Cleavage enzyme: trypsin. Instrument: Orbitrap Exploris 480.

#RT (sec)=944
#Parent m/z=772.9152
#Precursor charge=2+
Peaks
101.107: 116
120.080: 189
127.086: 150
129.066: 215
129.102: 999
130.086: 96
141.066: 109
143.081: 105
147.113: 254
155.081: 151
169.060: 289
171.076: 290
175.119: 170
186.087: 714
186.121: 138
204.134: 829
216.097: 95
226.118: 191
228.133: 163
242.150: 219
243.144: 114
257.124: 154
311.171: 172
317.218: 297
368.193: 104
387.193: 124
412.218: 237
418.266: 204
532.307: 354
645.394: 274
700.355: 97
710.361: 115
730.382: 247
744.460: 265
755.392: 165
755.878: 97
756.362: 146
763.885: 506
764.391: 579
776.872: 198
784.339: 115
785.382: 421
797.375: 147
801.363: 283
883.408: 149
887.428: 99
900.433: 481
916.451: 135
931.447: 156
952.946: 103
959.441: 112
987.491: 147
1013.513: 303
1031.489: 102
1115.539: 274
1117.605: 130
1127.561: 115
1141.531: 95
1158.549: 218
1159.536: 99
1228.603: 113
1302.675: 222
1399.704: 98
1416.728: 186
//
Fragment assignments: 147.113 = y1 +K; 204.134 = y2 +G; 317.218 = y3 +L; 418.266 = y4 +T; 532.307 = y5 +N; 645.394 = y6 +I; 744.460 = y7 +V; 1117.605 = y10 +C(+57.02)NV; 1302.675 = y13 +GGA; 1416.728 = y14 +N; 243.144 = b2 +KN; 801.363 = b8; 900.433 = b9 +V; 1013.513 = b10 +I; 1127.561 = b11 +N; 1228.603 = b12 +T; 129.102 = y1-H2O; 130.086 = y1-NH3; 186.121 = y2-H2O; 1399.704 = y14-NH3; 700.355 = y14-NH3 2+; 226.118 = b2-NH3; 784.339 = b8-NH3; 883.408 = b9-NH3; 101.107 = a1; 764.391 = p-NH3 2+; 129.066 = GA internal; 186.087 = GGA internal; 216.097 = NT internal; 228.133 = IN internal
Best hit: KNGGAC(+57.02)NVVINTLGK (99%)
Monoisotopic mass: 1543.8141 Da
Precursor mass error: +1.2 ppm
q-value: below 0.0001
Observed mass: 1543.816 Da
Order taken from the database: G3-A5, C6-V8